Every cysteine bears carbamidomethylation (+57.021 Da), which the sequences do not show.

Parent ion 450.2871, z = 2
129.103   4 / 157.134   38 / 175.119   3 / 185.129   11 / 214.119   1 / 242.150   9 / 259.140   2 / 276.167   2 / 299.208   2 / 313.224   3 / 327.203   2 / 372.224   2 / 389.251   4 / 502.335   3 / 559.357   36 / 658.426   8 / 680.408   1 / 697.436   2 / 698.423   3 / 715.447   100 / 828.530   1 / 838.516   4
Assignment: AIGVGLITR
Posterior probability: 0.95
Also possible: none found
Monoisotopic mass: 898.5600 Da; Error: -0.4 ppm; Explained intensity: 94%; Cleavages seen: 8 of 8; Observed mass: 898.560 Da; Order not fixed by the main ion series: none
Peak labels:
mz,ion
715.447,y7
157.134,a2
559.357,y5
185.129,b2
242.150,b3
658.426,y6
389.251,y3
502.335,y4
175.119,y1
698.423,y7-NH3
259.140,y2-NH3
327.203,IGVG internal
276.167,y2
372.224,y3-NH3
697.436,y7-H2O
214.119,GVG internal
828.530,y8

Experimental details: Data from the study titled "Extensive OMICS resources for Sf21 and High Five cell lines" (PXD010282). The study covers Spodoptera frugiperda and Trichoplusia ni. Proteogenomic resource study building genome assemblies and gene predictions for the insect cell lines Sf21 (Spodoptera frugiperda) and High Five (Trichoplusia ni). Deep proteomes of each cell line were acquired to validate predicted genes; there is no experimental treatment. Sample conditions: strain: High Five; material: cells; extract: tryptic peptides, high pH reversed-phase prefractionated; method: MaxQuant Andromeda peak list, HCD FTMS. The peptides come from proteins digested with trypsin. The software merged each recognised isotope cluster into one peak at charge 1.